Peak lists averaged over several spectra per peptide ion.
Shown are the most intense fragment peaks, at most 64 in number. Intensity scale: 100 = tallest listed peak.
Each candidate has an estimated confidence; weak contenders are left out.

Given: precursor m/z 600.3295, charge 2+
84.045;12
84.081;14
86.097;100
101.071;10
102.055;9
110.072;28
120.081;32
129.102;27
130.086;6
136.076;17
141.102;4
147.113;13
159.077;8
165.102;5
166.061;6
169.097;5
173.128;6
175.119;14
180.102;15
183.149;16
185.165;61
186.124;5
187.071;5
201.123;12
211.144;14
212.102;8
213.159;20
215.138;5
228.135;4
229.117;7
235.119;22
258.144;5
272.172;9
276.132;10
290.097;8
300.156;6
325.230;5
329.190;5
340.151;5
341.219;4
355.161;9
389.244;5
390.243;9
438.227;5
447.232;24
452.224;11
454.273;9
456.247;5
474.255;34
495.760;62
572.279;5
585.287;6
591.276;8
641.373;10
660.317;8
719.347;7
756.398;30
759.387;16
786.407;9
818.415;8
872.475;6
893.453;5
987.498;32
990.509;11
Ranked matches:
1. LVDIVE[+57.0215]PTEK: 99%
Modified residues: carbamidomethylation on E6; Formula: C53H90N12O19; Theoretical neutral mass: 1198.6445 Da; Matched intensity: 41%; Protein: Small ribosomal subunit protein uS10 (rpsJ, P0A7R5); Species: Escherichia coli
Assigned peaks: imm(E-H2O) at 84.045, imm(K-NH3) at 84.081, imm(L/I) at 86.097, imm(E) at 102.055, y1-H2O+ at 129.102, y1-NH3+ at 130.086, y1+ at 147.113, a2+ at 185.165, b2+ at 213.159, y2-H2O+ at 258.144, y4-H2O+ at 456.247, y4+ at 474.255, y5+ at 660.317, y6+ at 759.387, y7+ at 872.475, y8+ at 987.498

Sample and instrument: The sample is from Escherichia coli. Tandem mass spectra were obtained by HCD.